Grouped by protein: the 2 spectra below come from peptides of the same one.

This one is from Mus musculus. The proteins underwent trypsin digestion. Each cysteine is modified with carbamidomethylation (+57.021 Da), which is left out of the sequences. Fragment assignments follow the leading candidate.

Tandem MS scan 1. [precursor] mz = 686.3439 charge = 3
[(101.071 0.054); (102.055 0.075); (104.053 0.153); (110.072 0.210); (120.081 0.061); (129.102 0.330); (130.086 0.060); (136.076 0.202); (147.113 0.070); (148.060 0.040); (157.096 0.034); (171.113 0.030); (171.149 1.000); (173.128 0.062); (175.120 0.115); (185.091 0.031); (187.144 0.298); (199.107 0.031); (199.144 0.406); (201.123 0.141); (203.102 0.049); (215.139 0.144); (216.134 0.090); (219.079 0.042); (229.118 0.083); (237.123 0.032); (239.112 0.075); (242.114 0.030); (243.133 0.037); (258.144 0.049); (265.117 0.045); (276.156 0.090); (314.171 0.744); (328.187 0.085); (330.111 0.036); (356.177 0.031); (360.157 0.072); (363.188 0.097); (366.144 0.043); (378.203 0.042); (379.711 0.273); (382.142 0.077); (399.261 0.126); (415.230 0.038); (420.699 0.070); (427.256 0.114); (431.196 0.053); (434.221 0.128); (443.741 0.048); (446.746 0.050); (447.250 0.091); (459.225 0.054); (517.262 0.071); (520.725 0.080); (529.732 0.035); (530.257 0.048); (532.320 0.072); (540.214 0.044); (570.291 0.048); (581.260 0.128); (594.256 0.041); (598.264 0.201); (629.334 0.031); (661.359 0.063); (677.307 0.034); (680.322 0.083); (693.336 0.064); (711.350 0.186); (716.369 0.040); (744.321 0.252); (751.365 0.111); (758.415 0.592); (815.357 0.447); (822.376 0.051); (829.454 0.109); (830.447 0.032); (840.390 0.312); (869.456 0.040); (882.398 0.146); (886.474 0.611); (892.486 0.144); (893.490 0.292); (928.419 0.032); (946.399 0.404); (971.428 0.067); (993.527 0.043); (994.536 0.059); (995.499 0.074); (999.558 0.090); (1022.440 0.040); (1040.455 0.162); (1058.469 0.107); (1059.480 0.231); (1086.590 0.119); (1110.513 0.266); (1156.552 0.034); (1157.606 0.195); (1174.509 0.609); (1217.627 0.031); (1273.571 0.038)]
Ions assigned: Q immonium at 101.071; E immonium at 102.055; M immonium at 104.053; H immonium at 110.072; y1 at 175.120; b2 at 239.112; internal-SIG at 258.144; b6++ at 356.177; internal-EMV at 360.157; y6++ at 379.711; y7++ at 415.230; b7++ at 420.699; y8++ at 443.741; b9-H2O++ at 520.725; b9++ at 529.732; y4 at 532.320; b5 at 598.264; y5 at 661.359; b6-H2O at 693.336; b6 at 711.350; y6 at 758.415; b7-H2O at 822.376; y7 at 829.454; b7 at 840.390; y8-NH3 at 869.456; y8 at 886.474; b8 at 971.428; y9 at 999.558; b9-H2O at 1040.455; b9 at 1058.469; y10 at 1086.590; y11 at 1217.627
Best hit: HTEMVLEMSIGAPETQKR
Est. probability: 99%
Likely co-fragmented peptide: VVDLMAYM(+15.99)ASKE, 2+, precursor 686.83. Ions: y1 at 148.060; b2 at 199.144; y2 at 276.156; b3 at 314.171; y3 at 363.188; b4 at 427.256; y4 at 434.221; y5 at 581.260; b6 at 629.334; y6 at 744.321; y7 at 815.357; y8 at 946.399; y9 at 1059.480; y10 at 1174.509; y11 at 1273.571

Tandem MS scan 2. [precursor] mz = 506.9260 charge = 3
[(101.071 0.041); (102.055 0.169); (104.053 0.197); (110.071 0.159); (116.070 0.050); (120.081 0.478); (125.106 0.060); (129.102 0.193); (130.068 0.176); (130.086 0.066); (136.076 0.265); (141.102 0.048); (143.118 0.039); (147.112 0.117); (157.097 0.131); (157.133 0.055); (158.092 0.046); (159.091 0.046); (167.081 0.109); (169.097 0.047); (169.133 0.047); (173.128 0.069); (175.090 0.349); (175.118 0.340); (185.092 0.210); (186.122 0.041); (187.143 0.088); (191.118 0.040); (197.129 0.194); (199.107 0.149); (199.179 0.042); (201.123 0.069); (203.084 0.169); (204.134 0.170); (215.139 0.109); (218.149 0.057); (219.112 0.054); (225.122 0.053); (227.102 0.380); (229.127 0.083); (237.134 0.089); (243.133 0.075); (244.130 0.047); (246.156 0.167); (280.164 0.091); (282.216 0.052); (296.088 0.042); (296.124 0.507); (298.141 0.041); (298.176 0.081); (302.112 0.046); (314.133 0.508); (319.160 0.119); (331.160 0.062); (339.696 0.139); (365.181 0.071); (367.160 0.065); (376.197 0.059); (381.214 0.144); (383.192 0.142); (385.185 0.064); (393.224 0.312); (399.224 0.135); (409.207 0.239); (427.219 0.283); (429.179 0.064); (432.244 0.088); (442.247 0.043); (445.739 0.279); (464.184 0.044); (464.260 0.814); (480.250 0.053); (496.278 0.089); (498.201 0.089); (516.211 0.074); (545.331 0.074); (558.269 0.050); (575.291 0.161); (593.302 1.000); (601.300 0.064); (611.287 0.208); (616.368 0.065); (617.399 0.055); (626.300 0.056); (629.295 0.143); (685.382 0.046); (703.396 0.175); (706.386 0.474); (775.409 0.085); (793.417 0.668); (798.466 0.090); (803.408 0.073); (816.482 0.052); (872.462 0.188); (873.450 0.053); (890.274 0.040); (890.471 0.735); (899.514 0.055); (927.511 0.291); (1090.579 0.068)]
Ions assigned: E immonium at 102.055; M immonium at 104.053; F immonium at 120.081; internal-AP-CO at 141.102; internal-PS-CO at 157.097; y1-NH3 at 158.092; internal-PS-H2O at 167.081; internal-AP at 169.097; internal-SI-CO at 173.128; a2 at 175.090; y1 at 175.118; internal-PS at 185.092; internal-AF-CO at 191.118; internal-PE-CO at 199.107; internal-SI at 201.123; b2 at 203.084; internal-LE-CO at 215.139; internal-AF at 219.112; internal-LE-H2O at 225.122; internal-PE at 227.102; y2-NH3 at 229.127; internal-LE at 243.133; y2 at 246.156; internal-SIP-H2O at 280.164; internal-PES-H2O at 296.124; internal-APE at 298.141; internal-SIP at 298.176; internal-PES at 314.133; y3-NH3 at 376.197; y3 at 393.224; internal-PESI at 427.219; b4 at 429.179; y8++ at 445.739; y4 at 464.260; b5-H2O at 498.201; b5 at 516.211; y5-H2O at 575.291; y5 at 593.302; a6 at 601.300; b6-H2O at 611.287; b6 at 629.295; y6 at 706.386; y7-H2O at 775.409; y7 at 793.417; y8-H2O at 872.462; y8-NH3 at 873.450; y8 at 890.471; y10 at 1090.579
Best hit: MAPESIPSLEAFAR
Est. probability: 99%

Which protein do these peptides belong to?
Surfactant protein C (Sftpc, P21841).

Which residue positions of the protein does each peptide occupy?
HTEMVLEMSIGAPETQKR (64-81), MAPESIPSLEAFAR (126-139).

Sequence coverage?
Coverage: 32 of 193 residues, 17%.